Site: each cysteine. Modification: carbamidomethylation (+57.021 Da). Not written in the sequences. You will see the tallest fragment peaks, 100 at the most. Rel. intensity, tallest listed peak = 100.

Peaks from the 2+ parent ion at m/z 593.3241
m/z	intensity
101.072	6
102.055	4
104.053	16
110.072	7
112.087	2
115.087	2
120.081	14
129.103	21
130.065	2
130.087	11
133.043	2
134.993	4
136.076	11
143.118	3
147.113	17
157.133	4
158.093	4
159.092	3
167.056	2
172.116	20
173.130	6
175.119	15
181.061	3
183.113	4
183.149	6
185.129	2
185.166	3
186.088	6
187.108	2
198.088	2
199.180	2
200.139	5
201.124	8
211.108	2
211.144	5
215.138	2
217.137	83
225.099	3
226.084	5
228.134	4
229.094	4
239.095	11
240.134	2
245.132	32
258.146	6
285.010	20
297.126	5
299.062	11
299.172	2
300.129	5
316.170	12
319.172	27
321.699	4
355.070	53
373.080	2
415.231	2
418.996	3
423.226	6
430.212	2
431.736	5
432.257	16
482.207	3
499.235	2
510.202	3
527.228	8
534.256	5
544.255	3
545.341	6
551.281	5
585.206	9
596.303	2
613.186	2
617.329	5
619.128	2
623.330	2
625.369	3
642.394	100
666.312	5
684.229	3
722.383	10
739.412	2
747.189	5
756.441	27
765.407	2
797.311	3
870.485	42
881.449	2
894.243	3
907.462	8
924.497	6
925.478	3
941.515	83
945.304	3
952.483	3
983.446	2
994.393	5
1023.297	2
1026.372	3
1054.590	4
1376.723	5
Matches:
- MLANNPIIGSR (high, 99%)
Precursor error: +0.1 ppm
Cleavages seen: 9 of 10
Explained peaks: 175.119 is y1, 319.172 is y3, 432.257 is y4, 545.341 is y5, 642.394 is y6, 321.699 is y6²⁺, 756.441 is y7, 870.485 is y8, 941.515 is y9, 245.132 is b2, 316.170 is b3, 430.212 is b4, 544.255 is b5, 924.497 is b9, 158.093 is y1-NH3, 415.231 is y4-NH3, 625.369 is y6-NH3, 739.412 is y7-NH3, 527.228 is b5-NH3, 217.137 is a2, 157.133 is internal-LA-CO, 183.149 is internal-PI-CO, 185.129 is internal-LA, 186.088 is internal-AN, 211.144 is internal-PI, 229.094 is internal-NN, 240.134 is internal-IGS-H2O, 258.146 is internal-IGS, 299.172 is internal-LAN, 300.129 is internal-ANN, 104.053 is M immonium, 112.087 is R-NH3 immonium

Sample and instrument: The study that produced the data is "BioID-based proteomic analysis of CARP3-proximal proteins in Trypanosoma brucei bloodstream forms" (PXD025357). Sample species: Trypanosoma brucei. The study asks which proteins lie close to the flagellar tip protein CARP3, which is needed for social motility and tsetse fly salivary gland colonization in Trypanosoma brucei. Conditions of this sample: material: cells; time: bloodstream form. Protein digestion was performed with trypsin. The mass spectrometer used for acquisition was Q Exactive. Where isotope peaks gave a fragment's charge, it was converted to its singly charged m/z.